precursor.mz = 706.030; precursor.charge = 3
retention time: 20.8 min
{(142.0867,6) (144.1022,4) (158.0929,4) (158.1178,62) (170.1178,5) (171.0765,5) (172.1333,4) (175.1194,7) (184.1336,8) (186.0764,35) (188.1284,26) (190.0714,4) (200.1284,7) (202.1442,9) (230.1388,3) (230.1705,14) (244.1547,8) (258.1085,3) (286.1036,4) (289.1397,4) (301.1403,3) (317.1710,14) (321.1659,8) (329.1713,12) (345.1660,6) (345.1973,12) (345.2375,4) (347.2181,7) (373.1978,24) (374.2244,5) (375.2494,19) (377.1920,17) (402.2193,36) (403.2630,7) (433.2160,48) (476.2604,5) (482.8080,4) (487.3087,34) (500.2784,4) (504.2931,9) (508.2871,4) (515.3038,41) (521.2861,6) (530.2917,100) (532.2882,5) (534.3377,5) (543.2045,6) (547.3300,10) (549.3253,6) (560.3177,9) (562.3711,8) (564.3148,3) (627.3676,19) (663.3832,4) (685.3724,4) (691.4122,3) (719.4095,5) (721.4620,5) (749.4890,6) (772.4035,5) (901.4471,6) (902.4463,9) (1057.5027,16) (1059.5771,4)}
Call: (tmt)-DGIP(ox)GSP(ox)GDPGK(tmt)DGGSGR 0.40; or none of these 0.60
Peak identities:
| m/z | ion |
|---|---|
| 158.0929 | y1-NH3 |
| 171.0765 | internal-P(ox)G |
| 175.1194 | y1 |
| 230.1705 | cleaved tag |
| 258.1085 | internal-P(ox)GS |
| 286.1036 | internal-P(ox)GD |
| 345.1973 | b1 |
| 374.2244 | a2 |
| 402.2193 | b2 |
| 433.2160 | y5 |
| 487.3087 | a3 |
| 515.3038 | b3 |
| 521.2861 | y9-H2O 2+ |
| 530.2917 | y9 2+ |
| 543.2045 | internal-P(ox)GSP(ox)GD |
| 627.3676 | internal-DPGK(tmt) |
| 685.3724 | b5 |
| 772.4035 | b6 |
| 1057.5027 | b9 |
| 1059.5771 | y9 |

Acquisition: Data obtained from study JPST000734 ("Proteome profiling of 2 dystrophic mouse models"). The specimen is from Mus musculus. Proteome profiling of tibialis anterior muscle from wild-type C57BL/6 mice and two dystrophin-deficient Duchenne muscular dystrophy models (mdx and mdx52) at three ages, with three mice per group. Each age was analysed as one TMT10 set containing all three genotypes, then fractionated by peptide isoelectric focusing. Sample details: strain: C57BL/6 background; material: tibialis anterior muscle; health: mixed: healthy and Duchenne muscular dystrophy models; time: 80 weeks of age; multiplexed genotypes: wild type, mdx, mdx52 (3 mice each); fraction: IEF fraction 29. The peptides come from proteins digested with trypsin. Mass spectrometer Q Exactive, fragmentation HCD.